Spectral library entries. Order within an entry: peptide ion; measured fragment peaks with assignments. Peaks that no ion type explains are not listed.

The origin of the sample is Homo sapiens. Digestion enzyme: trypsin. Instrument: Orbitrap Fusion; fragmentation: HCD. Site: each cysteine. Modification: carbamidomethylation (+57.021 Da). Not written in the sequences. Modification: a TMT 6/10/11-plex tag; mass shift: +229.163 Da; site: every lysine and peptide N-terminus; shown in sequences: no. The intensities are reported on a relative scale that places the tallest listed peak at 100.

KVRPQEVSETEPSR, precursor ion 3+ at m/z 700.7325
175.119	26 y1
230.169	11 whole tag
342.176	23 y3-NH3
359.204	68 y3
421.801	13 b3^2+
589.295	15 y5
590.368	7 b6-NH3^2+
598.879	15 b6^2+
648.414	5 b7^2+
694.728	29 parent-H2O^3+
695.059	94 parent-NH3^3+
756.451	27 b9^2+
756.952	32 b9^2+ iso1
806.977	21 b10^2+
862.488	7 b11-H2O^2+
871.497	100 b11^2+
904.436	12 y8
954.530	9 b13-H2O^2+
963.533	25 b13^2+
1258.587	19 y11
Probability: 0.99

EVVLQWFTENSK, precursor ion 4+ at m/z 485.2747
101.071	7 immonium Q
102.055	7 immonium E
120.081	31 immonium F
159.092	36 immonium W
230.170	17 whole tag
242.149	7 internal LQ
359.213	18 b1
376.275	58 y1
430.285	9 a2
458.281	74 b2
463.307	39 y2
529.355	8 a3
557.350	100 b3
560.322	16 y3-NH3
577.351	26 y3
670.434	38 b4
688.383	5 y4-H2O
689.369	11 y4-NH3
706.395	11 y4
789.428	6 y5-H2O
790.416	11 y5-NH3
798.493	47 b5
807.441	24 y5
954.509	7 y6
984.571	6 b6
Probability: 0.99

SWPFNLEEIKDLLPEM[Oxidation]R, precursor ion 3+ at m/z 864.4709
120.081	5 immonium F
175.119	5 y1
230.170	16 whole tag
258.156	10 y2-CH4SO
317.202	10 b1
322.154	4 y2
475.287	4 a2
484.251	6 y4-CH4SO
503.282	14 b2
710.421	10 y6-CH4SO
843.137	100 parent-CH4SO^3+
851.982	4 b10^2+
861.449	4 b5
909.496	24 b11^2+
966.036	13 b12^2+
1013.063	12 y15-CH4SO^2+
1013.570	17 b13-H2O^2+
1022.578	12 b13^2+
1045.062	4 y15^2+
1135.628	9 b15^2+
Probability: 0.99

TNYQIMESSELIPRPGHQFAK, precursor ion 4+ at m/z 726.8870
104.053	16 immonium M
110.071	17 immonium H
136.076	21 immonium Y
230.170	35 whole tag
376.275	47 y1
445.260	28 b2
608.326	25 b3
625.351	18 y9-NH3^2+
633.867	84 y9^2+
690.411	34 y10^2+
705.418	100 y4-NH3
736.383	96 b4
746.951	45 y11^2+
811.474	33 y12^2+
849.467	72 b5
854.987	45 y13^2+
898.505	58 y14^2+
963.028	41 y15^2+
1028.544	32 y16^2+
Probability: 0.90

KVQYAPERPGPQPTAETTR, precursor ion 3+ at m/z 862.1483
175.119	25 y1
230.170	18 whole tag
377.213	14 y3
524.833	19 b5^2+
577.794	11 y11^2+
587.428	20 b1
655.845	31 y12^2+
686.499	9 b2
715.930	36 b8^2+
775.392	15 y7
804.414	11 y15^2+
814.557	8 b3
856.144	21 parent-H2O^3+
856.472	100 parent-NH3^3+
885.946	8 y16^2+
949.974	8 y17^2+
977.621	10 b4
999.505	17 y18^2+
1048.651	14 b5
1104.610	31 b16^2+
1154.579	56 y11
1205.647	37 b18^2+
1274.755	12 b7
1519.744	13 y14-NH3
Probability: 0.99